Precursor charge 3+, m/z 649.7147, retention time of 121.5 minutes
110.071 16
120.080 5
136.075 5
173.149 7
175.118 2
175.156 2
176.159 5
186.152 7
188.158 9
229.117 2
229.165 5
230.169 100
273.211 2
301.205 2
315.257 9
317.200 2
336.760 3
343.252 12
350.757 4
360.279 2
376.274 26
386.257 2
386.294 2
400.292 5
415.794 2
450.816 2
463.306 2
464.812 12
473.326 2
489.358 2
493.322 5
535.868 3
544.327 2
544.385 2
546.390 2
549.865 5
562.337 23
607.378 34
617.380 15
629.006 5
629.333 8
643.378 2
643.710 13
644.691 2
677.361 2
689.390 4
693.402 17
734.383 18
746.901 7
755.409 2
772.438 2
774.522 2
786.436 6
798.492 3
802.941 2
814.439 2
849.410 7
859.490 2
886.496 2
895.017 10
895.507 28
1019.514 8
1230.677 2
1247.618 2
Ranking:
1. [TMT6plex]-LK[TMT6plex]VEGLDGDGEK[TMT6plex]	0.99
Modified residues: a TMT 6/10/11-plex tag on the N-terminus, a TMT 6/10/11-plex tag on K2 and a TMT 6/10/11-plex tag on K12; Formula: C77[13C]12H150N17[15N]3O27; Theoretical neutral mass: 1946.1293 Da; Intensity explained: 62%; From protein: Alpha-2-macroglobulin receptor-associated protein (Lrpap1, Q99068); Taxon: Rattus norvegicus; Measured neutral mass: 1946.122 Da
Peak identities:
110.071 16 ?
120.080 5 ?
136.075 5 ?
173.149 7 ?
175.118 2 ?
175.156 2 ?
176.159 5 ?
186.152 7 ?
188.158 9 ?
229.117 2 VE internal
229.165 5 ?
230.169 100 cleaved tag
273.211 2 ?
301.205 2 ?
315.257 9 a1
317.200 2 ?
336.760 3 ?
343.252 12 b1
350.757 4 b2(2+)
360.279 2 ?
376.274 26 y1
386.257 2 ?
386.294 2 ?
400.292 5 b3(2+)
415.794 2 ?
450.816 2 ?
463.306 2 ?
464.812 12 b4(2+)
473.326 2 ?
489.358 2 ?
493.322 5 b5(2+)
535.868 3 ?
544.327 2 y3-H2O
544.385 2 ?
546.390 2 ?
549.865 5 b6(2+)
562.337 23 y3
607.378 34 b7(2+)
617.380 15 ?
629.006 5 ?
629.333 8 ?
643.378 2 ?
643.710 13 prec-H2O(3+)
644.691 2 ?
677.361 2 y4
689.390 4 ?
693.402 17 b9(2+)
734.383 18 y5
746.901 7 ?
755.409 2 ?
772.438 2 ?
774.522 2 ?
786.436 6 b11(2+)
798.492 3 ?
802.941 2 y11(2+)
814.439 2 ?
849.410 7 y6
859.490 2 ?
886.496 2 ?
895.017 10 ?
895.507 28 ?
1019.514 8 y8
1230.677 2 ?
1247.618 2 y10

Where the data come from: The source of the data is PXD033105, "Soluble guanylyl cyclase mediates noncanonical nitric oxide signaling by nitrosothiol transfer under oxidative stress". Species in the dataset: Mus musculus and Rattus norvegicus. The proteins were cleaved with trypsin. Data acquired on Q Exactive HF.